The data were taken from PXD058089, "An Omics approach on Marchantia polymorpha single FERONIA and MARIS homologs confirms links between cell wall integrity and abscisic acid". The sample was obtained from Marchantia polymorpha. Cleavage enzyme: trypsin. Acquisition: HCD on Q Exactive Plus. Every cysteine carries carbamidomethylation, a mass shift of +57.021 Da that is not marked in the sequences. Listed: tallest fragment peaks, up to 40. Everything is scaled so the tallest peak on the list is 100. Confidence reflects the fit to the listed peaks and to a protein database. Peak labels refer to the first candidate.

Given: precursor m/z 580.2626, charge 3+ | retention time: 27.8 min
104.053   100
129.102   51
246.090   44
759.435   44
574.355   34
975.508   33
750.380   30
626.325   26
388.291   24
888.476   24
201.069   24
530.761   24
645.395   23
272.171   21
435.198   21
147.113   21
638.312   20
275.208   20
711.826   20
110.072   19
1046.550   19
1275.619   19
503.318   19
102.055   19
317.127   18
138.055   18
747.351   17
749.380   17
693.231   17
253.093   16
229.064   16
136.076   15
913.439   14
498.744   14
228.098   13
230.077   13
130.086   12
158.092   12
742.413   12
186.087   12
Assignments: 147.113 (y1), 275.208 (y2), 388.291 (y3), 503.318 (y4), 574.355 (y5), 645.395 (y6), 759.435 (y7), 888.476 (y8), 975.508 (y9), 1046.550 (y10), 1275.619 (y12), 638.312 (y12++), 711.826 (y13++), 747.351 (y14++), 246.090 (b2), 317.127 (b3), 693.231 (b6), 129.102 (y1-H2O), 130.086 (y1-NH3), 742.413 (y7-NH3), 229.064 (b2-NH3), 158.092 (internal-NA-CO), 186.087 (internal-NA), 230.077 (internal-NN(deam)), 102.055 (imm E), 104.053 (imm M)
Possible sequences:
1. MNAM(ox)NN(deam)ASENAADLKK - medium, 65%
2. MNAM(ox)N(deam)NASENAADLKK - very low, 30%
The peaks do not settle the modification site.
Neutral mass: 1737.766 Da